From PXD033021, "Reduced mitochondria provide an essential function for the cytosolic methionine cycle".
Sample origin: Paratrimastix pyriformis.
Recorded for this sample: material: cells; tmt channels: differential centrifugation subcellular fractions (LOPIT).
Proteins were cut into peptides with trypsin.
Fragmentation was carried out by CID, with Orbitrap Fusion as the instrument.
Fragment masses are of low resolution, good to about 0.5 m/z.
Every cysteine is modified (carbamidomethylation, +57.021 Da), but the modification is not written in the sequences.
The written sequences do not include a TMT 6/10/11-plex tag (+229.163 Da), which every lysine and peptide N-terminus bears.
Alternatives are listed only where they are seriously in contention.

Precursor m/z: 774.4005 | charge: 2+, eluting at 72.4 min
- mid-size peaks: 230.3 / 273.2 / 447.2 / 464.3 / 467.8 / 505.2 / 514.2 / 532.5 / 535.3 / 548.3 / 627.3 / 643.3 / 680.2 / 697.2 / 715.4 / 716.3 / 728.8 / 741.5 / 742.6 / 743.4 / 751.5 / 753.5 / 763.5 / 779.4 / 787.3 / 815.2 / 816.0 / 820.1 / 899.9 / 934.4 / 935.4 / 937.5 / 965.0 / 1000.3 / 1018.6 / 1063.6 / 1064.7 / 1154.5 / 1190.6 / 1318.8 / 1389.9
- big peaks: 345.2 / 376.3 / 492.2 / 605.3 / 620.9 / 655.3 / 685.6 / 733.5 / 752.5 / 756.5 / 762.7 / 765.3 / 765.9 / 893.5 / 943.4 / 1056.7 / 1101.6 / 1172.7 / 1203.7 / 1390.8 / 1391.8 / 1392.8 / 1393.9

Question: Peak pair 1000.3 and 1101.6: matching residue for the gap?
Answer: They sit 101.3 apart, and that matches threonine (T) (residue mass 101.0).

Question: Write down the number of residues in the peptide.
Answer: The peptide is 9 residues long.

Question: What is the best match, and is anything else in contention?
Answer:
1. DFYCQGTAK | very high

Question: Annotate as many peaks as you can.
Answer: 765.3 p-H2O 2+; 893.5 y6; 1056.7 y7; 1203.7 y8; 376.3 y1; 655.3 b3; 605.3 y4; 345.2 b1; 733.5 y5; 492.2 b2; 943.4 b5; 1172.7 b8; 1101.6 b7; 815.2 b4; 447.2 y2; 627.3 a3; 464.3 a2; 1000.3 b6; 548.3 y3; 715.4 y5-H2O; 816.0 b4 isotope; 1154.5 b8-H2O

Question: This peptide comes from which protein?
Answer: Meiotic recombination protein DMC1 (PAPYR_2857, A0ABQ8USD2), residues 498 to 506.

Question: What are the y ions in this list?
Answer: y1, y2, y3, y4, y5, y6, y7 and y8.

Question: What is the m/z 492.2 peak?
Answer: m/z: 492.2 | Ion: b2 | Description: the first 2 residues (DF), charge 1+